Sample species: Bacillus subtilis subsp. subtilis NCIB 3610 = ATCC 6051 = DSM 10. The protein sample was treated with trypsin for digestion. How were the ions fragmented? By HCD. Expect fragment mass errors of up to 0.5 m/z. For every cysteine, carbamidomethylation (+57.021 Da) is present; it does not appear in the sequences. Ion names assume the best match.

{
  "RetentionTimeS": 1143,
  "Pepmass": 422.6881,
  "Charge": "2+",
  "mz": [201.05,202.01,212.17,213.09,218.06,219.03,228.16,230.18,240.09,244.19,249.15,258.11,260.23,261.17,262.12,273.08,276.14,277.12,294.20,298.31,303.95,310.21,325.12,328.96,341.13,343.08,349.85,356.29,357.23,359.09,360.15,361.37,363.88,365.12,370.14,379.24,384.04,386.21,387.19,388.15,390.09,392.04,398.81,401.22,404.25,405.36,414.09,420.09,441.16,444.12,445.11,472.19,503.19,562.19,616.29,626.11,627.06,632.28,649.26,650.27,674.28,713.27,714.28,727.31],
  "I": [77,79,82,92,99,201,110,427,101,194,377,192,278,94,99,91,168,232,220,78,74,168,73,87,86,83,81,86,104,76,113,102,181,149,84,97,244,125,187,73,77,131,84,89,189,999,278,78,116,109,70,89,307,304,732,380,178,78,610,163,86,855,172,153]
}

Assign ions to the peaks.
294.20: y2 +FK; 441.16: y3 +M[Oxidation]; 626.11: y5 +GQ; 713.27: y6 +S; 357.23: y6²⁺; 219.03: b2 +MS; 276.14: b3 +G; 404.25: b4 +Q; 277.12: y2-NH3; 201.05: b2-H2O; 202.01: b2-NH3; 258.11: b3-H2O; 627.06: y5 isotope; 714.28: y6 isotope

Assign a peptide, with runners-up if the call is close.
* MSGQM[Oxidation]FK (confident)

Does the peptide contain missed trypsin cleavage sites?
None present.

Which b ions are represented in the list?
b2, b3 and b4.

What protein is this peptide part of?
Nitrogen regulatory PII-like protein (nrgB, Q07428), residues 1 to 7.

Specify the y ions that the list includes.
y2, y3, y5 and y6.